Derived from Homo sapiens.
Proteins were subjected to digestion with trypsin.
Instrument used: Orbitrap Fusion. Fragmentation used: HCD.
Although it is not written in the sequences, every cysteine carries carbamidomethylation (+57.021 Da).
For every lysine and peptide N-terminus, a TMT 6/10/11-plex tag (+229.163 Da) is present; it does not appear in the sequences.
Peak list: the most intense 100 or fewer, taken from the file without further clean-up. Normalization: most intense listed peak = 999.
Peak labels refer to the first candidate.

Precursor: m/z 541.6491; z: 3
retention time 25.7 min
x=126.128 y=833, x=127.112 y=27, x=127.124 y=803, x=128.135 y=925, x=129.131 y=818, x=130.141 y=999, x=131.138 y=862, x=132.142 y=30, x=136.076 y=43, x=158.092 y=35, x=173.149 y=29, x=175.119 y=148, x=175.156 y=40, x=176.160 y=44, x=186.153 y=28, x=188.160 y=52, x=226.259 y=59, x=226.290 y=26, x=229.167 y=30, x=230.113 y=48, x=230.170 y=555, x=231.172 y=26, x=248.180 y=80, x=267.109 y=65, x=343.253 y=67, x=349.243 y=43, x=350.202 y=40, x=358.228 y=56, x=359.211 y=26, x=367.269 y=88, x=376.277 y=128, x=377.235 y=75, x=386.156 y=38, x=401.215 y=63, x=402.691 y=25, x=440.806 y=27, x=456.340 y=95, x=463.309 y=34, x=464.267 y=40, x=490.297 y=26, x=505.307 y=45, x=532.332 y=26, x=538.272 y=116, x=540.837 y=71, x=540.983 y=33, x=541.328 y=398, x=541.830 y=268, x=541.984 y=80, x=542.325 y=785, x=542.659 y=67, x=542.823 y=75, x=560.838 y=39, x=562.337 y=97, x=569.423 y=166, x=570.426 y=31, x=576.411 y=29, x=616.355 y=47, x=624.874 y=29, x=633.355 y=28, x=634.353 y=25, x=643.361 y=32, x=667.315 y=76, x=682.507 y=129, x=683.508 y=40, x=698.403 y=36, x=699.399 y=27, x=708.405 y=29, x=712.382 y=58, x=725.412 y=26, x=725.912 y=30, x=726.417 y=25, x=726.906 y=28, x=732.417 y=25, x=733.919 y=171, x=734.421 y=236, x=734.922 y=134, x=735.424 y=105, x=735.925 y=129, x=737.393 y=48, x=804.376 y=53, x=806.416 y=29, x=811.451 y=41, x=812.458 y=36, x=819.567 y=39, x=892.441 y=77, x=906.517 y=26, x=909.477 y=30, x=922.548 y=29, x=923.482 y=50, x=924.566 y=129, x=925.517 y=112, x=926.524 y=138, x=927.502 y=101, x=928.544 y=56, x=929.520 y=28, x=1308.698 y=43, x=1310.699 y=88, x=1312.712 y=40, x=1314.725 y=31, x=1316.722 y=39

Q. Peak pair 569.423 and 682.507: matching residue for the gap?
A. The difference is 113.084, which corresponds to leucine or isoleucine (L/I), residue mass 113.084.

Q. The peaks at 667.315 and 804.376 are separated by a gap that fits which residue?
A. The two peaks differ by 137.061; this matches histidine (H), residue mass 137.059.

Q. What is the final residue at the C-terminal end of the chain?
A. Arginine, i.e. R.

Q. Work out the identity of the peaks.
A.
| m/z | ion |
|---|---|
| 175.119 | y1 |
| 401.215 | y3 |
| 538.272 | y4 |
| 667.315 | y5 |
| 804.376 | y6 |
| 402.691 | y6++ |
| 343.253 | b1 |
| 456.340 | b2 |
| 569.423 | b3 |
| 682.507 | b4 |
| 819.567 | b5 |
| 158.092 | y1-NH3 |
| 230.170 | tag ion |
| 126.128 | reporter ion |
| 127.124 | reporter ion |
| 128.135 | reporter ion |
| 129.131 | reporter ion |
| 130.141 | reporter ion |
| 131.138 | reporter ion |
| 132.142 | reporter ion isotope |
| 231.172 | tag ion isotope |
| 570.426 | b3 isotope |
| 683.508 | b4 isotope |

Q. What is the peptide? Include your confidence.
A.
#1 LILLHHEHPER (99%)

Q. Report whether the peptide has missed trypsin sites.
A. No.

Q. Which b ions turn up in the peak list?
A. b1, b2, b3, b4 and b5.